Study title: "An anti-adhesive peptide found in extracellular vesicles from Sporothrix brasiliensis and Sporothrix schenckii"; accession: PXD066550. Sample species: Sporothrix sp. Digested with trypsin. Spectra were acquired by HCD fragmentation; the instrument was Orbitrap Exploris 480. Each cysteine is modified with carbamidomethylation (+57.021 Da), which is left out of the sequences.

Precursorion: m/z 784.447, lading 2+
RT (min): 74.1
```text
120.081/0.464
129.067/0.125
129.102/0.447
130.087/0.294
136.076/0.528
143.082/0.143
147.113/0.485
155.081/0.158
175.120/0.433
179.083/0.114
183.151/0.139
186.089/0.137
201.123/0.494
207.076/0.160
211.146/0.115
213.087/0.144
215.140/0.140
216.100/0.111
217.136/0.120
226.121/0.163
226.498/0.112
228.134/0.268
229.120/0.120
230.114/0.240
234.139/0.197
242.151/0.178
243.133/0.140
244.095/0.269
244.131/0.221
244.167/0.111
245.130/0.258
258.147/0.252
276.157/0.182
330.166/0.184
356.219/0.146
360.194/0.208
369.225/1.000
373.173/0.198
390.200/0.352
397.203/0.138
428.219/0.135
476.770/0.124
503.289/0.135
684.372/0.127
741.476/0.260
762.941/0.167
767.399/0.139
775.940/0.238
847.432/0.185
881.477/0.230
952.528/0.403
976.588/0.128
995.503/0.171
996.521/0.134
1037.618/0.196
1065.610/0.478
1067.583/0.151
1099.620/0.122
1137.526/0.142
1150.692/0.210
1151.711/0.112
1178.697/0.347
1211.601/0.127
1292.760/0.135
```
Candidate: [Carbamyl]-VVARPVSEALLNEK [0.85]
Modifications: carbamylation on the N-terminus; Molecular formula: C68H118N20O22; Monoisotopic mass: 1566.8730 Da; Intensity explained: 35%; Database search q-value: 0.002; Measured neutral mass: 1566.879 Da
Fragment ions: y1-H2O = 129.102, y1-NH3 = 130.087, b1 = 143.082, y1 = 147.113, b2 = 242.151, y2-H2O = 258.147, y2 = 276.157, y3-NH3 = 373.173, y3 = 390.200, b9++ = 476.770, y4 = 503.289, p-NH3++ = 775.940, b8 = 881.477, b9 = 952.528, a10 = 1037.618, b10 = 1065.610, y10 = 1099.620, b11 = 1178.697, b12 = 1292.760